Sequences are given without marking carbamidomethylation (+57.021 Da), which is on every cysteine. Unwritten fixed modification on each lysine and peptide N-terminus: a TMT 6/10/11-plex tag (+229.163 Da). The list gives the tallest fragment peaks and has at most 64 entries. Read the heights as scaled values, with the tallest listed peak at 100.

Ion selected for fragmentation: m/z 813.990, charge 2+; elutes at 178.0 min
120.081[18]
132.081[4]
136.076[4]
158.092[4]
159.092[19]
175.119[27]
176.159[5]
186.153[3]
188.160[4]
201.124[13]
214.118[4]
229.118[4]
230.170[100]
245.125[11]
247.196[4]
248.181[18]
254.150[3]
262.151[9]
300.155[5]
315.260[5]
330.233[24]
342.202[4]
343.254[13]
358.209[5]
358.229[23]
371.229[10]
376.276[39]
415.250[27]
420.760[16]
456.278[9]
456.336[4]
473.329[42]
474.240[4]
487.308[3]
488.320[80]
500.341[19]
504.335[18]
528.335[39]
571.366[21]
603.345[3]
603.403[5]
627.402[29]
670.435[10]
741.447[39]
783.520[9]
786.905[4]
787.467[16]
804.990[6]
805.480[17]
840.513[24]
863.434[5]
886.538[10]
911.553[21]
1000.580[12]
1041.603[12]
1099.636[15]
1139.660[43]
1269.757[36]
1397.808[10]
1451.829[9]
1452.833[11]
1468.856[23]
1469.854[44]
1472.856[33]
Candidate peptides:
1) QGLVNVALDILSR [secure, 99%]
Molecular formula: C69[13C]4H128N19[15N]O21
Monoisotopic mass: 1625.9667 Da
Cleavages seen: 11 of 12
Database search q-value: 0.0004
Protein: Transformation/transcription domain-associated protein (TRRAP, Q9Y4A5)
Protein positions: 3051-3063
Order not fixed by the main ion series: none
Fragment ions:
| m/z | ion |
|---|---|
| 175.119 | y1 +R |
| 262.151 | y2 +S |
| 488.320 | y4 +IL |
| 603.345 | y5 +D |
| 787.467 | y7 +AL |
| 886.538 | y8 +V |
| 1000.580 | y9 +N |
| 1269.757 | y12 +GLV |
| 358.229 | b1 +Q |
| 415.250 | b2 +G |
| 528.335 | b3 +L |
| 627.402 | b4 +V |
| 741.447 | b5 +N |
| 840.513 | b6 +V |
| 911.553 | b7 +A |
| 1139.660 | b9 +LD |
| 158.092 | y1-NH3 |
| 245.125 | y2-NH3 |
| 358.209 | y3-NH3 |
| 330.233 | a1 |
| 500.341 | a3 |
| 804.990 | p-H2O^2 |
| 805.480 | p-NH3^2 |
| 201.124 | internal LS |
| 214.118 | internal VN |
| 229.118 | internal LD |
| 300.155 | internal ALD |
| 342.202 | internal LDI |
| 230.170 | intact tag |

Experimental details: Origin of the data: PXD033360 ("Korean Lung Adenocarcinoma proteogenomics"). Organism: Homo sapiens. Conditions of this sample: material: lung tissue; clinical group: never-smoker lung adenocarcinoma without EGFR or ALK alteration; extract: tryptic peptides, high-pH reversed-phase fraction, global proteome; fraction: 2. The digestion used trypsin. Acquisition details: instrument Q Exactive, fragmentation HCD.